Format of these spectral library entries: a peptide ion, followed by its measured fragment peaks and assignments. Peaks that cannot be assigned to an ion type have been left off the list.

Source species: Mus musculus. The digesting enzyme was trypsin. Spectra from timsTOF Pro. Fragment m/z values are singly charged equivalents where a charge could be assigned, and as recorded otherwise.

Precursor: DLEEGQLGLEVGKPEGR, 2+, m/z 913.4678
458.230 : 9999 [y4]
487.203 : 588 [b4]
521.293 : 1087 [y10²⁺]
586.330 : 785 [y5]
625.340 : 1102 [y6-H2O]
643.345 : 6011 [y6]
654.273 : 999 [b6-H2O]
672.281 : 2208 [b6]
742.418 : 1210 [y7]
854.440 : 1316 [y8-NH3]
871.461 : 4096 [y8]
904.951 : 981 [prec-NH3²⁺]
955.475 : 513 [b9]
984.545 : 1438 [y9]
1154.650 : 1861 [y11]
1339.727 : 696 [y13]
1468.779 : 588 [y14]
Reliability: confident

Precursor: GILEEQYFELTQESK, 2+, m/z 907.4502
390.204 : 1332 [int. FEL]
413.236 : 1045 [b4]
491.247 : 2335 [y4]
524.271 : 1377 [b5-H2O]
574.278 : 1330 [y5-H2O]
592.292 : 9244 [y5]
670.337 : 1377 [b6]
687.374 : 1587 [y6-H2O]
705.376 : 8496 [y6]
833.402 : 1812 [b7]
834.426 : 2860 [y7]
981.495 : 7901 [y8]
1144.559 : 9999 [y9]
1255.596 : 1667 [y10-NH3]
1272.619 : 2668 [y10]
1401.647 : 2517 [y11]
Reliability: confident

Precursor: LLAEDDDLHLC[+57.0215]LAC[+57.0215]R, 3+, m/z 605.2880
227.172 : 525 [b2]
519.270 : 784 [y4]
521.763 : 386 [y8²⁺]
679.301 : 1819 [y5]
685.308 : 534 [y11-H2O²⁺]
750.324 : 1000 [y12-NH3²⁺]
792.378 : 774 [y6]
929.448 : 1294 [y7]
1042.531 : 1284 [y8]
1157.550 : 1124 [y9]
1387.607 : 2103 [y11]
1587.691 : 9999 [y13]
1700.778 : 2440 [y14]
Reliability: confident

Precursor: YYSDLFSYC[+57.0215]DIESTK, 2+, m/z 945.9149
327.133 : 1255 [b2]
335.196 : 2102 [y3]
445.198 : 912 [int. DIES]
529.187 : 2441 [b4]
559.309 : 1142 [y5-H2O]
577.311 : 1210 [y5]
642.289 : 1645 [b5]
692.347 : 5234 [y6]
852.386 : 3884 [y7]
876.382 : 3015 [b7]
1015.439 : 6703 [y8]
1102.472 : 9999 [y9]
1249.545 : 4033 [y10]
1362.640 : 2491 [y11]
1564.691 : 1588 [y13]
Reliability: confident

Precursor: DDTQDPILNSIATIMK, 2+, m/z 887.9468
278.152 : 1238 [y2]
304.111 : 1274 [a3]
332.105 : 1348 [b3]
439.254 : 1323 [int. DPIL]
442.155 : 1222 [b4-H2O]
460.163 : 2719 [b4]
492.279 : 1168 [y4]
557.178 : 5961 [b5-H2O]
563.319 : 5790 [y5]
658.361 : 4990 [y12²⁺]
672.259 : 3496 [b6]
713.395 : 2469 [y13-H2O²⁺]
785.335 : 1568 [b7]
877.481 : 5214 [y8]
881.392 : 2231 [b8-NH3]
990.565 : 8954 [y9]
1081.491 : 1114 [b10-H2O]
1200.704 : 9999 [y11]
Reliability: confident